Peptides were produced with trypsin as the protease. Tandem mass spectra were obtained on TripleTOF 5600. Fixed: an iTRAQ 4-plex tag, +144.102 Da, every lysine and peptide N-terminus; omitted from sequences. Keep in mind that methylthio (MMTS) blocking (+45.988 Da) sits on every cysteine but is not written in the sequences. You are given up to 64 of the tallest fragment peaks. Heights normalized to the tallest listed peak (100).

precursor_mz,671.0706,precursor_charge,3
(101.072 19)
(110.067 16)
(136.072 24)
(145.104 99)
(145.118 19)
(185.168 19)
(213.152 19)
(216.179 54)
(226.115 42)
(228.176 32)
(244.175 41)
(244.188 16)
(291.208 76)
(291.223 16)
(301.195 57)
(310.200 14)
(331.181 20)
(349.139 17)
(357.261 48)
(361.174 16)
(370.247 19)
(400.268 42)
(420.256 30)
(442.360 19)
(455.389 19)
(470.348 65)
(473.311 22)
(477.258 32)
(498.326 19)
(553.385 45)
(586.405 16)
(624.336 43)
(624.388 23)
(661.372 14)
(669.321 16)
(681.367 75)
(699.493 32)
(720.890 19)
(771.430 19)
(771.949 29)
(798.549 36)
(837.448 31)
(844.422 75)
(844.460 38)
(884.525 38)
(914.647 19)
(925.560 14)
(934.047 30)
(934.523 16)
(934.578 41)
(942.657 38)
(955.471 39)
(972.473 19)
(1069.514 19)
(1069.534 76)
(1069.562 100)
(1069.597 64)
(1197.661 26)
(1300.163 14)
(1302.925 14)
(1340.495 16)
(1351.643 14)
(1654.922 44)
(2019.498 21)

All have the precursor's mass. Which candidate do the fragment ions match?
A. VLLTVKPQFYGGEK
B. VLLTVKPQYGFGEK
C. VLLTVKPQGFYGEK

It is B, VLLTVKPQYGFGEK. Matches among the b and y ions: 11 for A, 13 for B and 11 for C.

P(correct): 0.99
Annotated peaks:
101.072 → imm Q
216.179 → a1
244.175 → b1
357.261 → b2
420.256 → y2
470.348 → b3
553.385 → b4-H2O
586.405 → internal LTVK
624.336 → y4
661.372 → internal KPQY
681.367 → y5
771.430 → y11++
844.422 → y6
884.525 → y13++
942.657 → b6
955.471 → y7-NH3
972.473 → y7
1069.534 → y8
1654.922 → y12